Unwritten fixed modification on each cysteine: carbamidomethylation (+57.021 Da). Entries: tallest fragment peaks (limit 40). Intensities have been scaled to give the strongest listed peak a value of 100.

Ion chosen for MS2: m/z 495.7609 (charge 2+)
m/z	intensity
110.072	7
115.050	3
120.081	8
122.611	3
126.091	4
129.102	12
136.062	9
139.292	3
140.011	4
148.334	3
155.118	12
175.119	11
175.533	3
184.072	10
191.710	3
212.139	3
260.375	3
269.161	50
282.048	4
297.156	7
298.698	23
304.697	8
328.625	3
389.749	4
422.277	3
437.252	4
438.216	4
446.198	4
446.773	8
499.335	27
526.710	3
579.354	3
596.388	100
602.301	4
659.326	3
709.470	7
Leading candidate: GGS[Phospho]LPPVKR - 99%
Calculated monoisotopic mass: 989.5059 Da
From protein: Metastasis-associated protein MTA1 (MTA1, Q13330)
Organism: Homo sapiens
Residues whose order the peaks leave open: P6-K8
Annotated peaks: [(175.119, "y1"), (499.335, "y4"), (596.388, "y5"), (298.698, "y5++"), (709.470, "y6"), (115.050, "b2"), (282.048, "b3"), (389.749, "y7-H3PO4++"), (184.072, "b3-H3PO4"), (297.156, "b4-H3PO4"), (446.773, "parent-H3PO4++"), (422.277, "internal PPVK")]

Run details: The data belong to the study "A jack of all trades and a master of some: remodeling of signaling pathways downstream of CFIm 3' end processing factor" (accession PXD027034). Origin (species): Homo sapiens. The sample: material: cultured cells (cell line). The mass spectrometer used for acquisition was Q Exactive HF.